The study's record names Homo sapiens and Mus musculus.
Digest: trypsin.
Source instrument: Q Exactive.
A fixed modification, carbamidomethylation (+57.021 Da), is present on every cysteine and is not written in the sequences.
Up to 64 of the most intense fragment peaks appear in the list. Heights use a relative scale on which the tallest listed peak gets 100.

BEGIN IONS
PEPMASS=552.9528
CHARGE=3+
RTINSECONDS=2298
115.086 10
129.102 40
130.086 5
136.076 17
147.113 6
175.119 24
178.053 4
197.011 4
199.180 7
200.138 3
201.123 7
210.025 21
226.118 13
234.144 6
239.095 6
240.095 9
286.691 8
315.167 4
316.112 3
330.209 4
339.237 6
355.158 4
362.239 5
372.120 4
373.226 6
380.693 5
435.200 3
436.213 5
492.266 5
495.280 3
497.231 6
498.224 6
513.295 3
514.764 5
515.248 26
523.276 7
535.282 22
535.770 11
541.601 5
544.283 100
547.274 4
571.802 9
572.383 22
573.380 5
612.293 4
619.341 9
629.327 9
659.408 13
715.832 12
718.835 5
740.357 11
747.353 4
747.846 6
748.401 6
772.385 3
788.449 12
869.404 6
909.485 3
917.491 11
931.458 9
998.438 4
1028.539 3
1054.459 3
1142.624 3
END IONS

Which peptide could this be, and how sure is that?
KAEGEPQEESPLKSK
ID confidence: 99%

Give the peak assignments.
129.102 -> y1-H2O, 130.086 -> y1-NH3, 147.113 -> y1, 200.138 -> b2, 234.144 -> y2, 286.691 -> y5^2+, 316.112 -> EGE internal, 330.209 -> y6^2+, 339.237 -> PLK internal, 355.158 -> EPQ internal, 362.239 -> y3, 435.200 -> b8^2+, 497.231 -> b5-H2O, 498.224 -> b5-NH3, 514.764 -> y9-NH3^2+, 515.248 -> b5, 523.276 -> y9^2+, 547.274 -> prec-NH3^3+, 571.802 -> y10^2+, 572.383 -> y5, 612.293 -> b6, 659.408 -> y6, 740.357 -> b7, 747.353 -> b14-NH3^2+, 788.449 -> y7, 869.404 -> b8, 917.491 -> y8, 998.438 -> b9, 1028.539 -> y9-NH3, 1142.624 -> y10

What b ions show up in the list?
b2, b5, b6, b7, b8 and b9.